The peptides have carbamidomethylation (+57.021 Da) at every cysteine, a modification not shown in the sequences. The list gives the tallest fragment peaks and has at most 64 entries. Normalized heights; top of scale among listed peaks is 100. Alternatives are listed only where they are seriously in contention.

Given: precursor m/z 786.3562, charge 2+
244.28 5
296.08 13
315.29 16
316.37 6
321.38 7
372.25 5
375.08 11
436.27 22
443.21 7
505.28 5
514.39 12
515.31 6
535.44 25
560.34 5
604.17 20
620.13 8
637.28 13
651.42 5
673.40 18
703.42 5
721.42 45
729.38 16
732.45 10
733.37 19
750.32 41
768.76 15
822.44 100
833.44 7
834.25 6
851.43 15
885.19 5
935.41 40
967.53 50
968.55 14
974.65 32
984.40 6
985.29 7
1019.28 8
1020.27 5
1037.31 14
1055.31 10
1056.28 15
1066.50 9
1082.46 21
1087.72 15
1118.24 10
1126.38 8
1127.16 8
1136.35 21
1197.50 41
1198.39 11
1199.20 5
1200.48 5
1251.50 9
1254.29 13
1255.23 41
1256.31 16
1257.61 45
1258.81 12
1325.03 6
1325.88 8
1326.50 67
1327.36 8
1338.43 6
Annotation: 321.38 = y3 +SSK, 436.27 = y4 +D, 535.44 = y5 +V, 721.42 = y6 +W, 822.44 = y7 +T, 935.41 = y8 +I, 1082.46 = y9 +F, 1197.50 = y10 +D, 1326.50 = y11 +E, 729.38 = y12(2+) +M, 375.08 = b3 +NME, 637.28 = b5 +DF, 750.32 = b6 +I, 851.43 = b7 +T, 1037.31 = b8 +W, 1136.35 = b9 +V, 1251.50 = b10 +D, 1338.43 = b11 +S, 703.42 = y6-H2O, 620.13 = b5-NH3, 732.45 = b6-H2O, 733.37 = b6-NH3, 833.44 = b7-H2O, 1198.39 = y10 13C, 1327.36 = y11 13C
Candidate: NMEDFITWVDSSK, 0.99
Chemical formula: C69H102N16O24S; Theoretical neutral mass: 1570.6974 Da; Precursor mass error: +0.3 ppm; Explained intensity: 54%; Bond coverage: 11 of 12; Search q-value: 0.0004; Observed mass: 1570.698 Da

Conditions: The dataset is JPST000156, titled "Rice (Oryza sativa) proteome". The biological material was derived from Oryza sativa. Experimental condition: material: undifferentiated cultured cells; extract: tryptic digest. Proteins were proteolysed with trypsin. Which instrument? LTQ Orbitrap. Low-resolution MS/MS; allow 0.5 m/z on fragment masses.